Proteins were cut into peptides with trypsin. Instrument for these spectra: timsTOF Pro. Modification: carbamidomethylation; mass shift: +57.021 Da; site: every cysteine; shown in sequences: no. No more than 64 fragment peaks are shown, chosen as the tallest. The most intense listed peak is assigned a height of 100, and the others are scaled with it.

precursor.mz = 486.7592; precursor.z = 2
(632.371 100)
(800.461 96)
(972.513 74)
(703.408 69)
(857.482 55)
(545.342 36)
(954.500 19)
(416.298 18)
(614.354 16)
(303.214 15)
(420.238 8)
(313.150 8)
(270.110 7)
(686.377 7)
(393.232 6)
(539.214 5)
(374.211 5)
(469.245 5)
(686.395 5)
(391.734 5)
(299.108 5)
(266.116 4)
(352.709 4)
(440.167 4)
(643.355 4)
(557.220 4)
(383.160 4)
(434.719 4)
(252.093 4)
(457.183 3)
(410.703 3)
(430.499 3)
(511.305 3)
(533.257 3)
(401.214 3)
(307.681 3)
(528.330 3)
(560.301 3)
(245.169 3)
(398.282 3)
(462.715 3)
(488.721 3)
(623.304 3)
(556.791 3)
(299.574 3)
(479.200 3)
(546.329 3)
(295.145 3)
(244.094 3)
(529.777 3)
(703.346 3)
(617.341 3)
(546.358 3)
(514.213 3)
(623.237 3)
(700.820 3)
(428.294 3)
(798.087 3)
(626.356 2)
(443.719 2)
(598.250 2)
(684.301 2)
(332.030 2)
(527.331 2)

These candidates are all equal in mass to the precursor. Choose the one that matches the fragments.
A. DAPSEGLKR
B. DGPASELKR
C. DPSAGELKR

It is B, DGPASELKR.

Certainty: 99%
Peaks accounted for: 632.37 = y5, 800.46 = y7, 972.51 = precursor, 703.41 = y6, 857.48 = y8, 545.34 = y4, 416.30 = y3, 614.35 = y5-H2O, 303.21 = y2, 420.24 = y8-H2O++, 313.15 = int. GPAS, 270.11 = b3, 686.38 = y6-NH3, 539.21 = b6-H2O, 391.73 = y7-H2O++, 557.22 = b6, 307.68 = y5-H2O++, 527.33 = y4-H2O